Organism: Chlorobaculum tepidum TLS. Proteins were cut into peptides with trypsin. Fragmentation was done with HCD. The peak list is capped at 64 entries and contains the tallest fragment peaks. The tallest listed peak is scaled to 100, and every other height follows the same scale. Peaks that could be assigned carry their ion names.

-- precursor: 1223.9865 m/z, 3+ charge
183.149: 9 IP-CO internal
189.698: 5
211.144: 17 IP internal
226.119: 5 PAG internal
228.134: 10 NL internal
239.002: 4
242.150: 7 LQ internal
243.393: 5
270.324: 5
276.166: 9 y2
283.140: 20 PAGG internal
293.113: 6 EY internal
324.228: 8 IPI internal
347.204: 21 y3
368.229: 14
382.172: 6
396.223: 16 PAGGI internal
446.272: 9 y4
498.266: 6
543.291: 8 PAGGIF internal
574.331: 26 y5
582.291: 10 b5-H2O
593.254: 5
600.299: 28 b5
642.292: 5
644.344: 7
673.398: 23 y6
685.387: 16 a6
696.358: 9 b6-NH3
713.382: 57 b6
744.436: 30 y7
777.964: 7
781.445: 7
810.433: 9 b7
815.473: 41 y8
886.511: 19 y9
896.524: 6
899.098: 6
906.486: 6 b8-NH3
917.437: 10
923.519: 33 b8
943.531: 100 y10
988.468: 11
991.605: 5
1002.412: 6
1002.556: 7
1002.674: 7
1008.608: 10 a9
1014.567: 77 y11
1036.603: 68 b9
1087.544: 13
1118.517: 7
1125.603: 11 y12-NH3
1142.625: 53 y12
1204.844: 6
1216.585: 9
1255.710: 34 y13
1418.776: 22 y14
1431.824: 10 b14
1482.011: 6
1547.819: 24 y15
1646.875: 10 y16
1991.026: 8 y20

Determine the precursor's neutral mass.
Take the m/z, subtract 1.00728, multiply what remains by 3, and you get 3668.938 Da.

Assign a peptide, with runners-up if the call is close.
KENLDIPIIPAGGIFTGTDAVEYLQAGAAAVQVATR 99%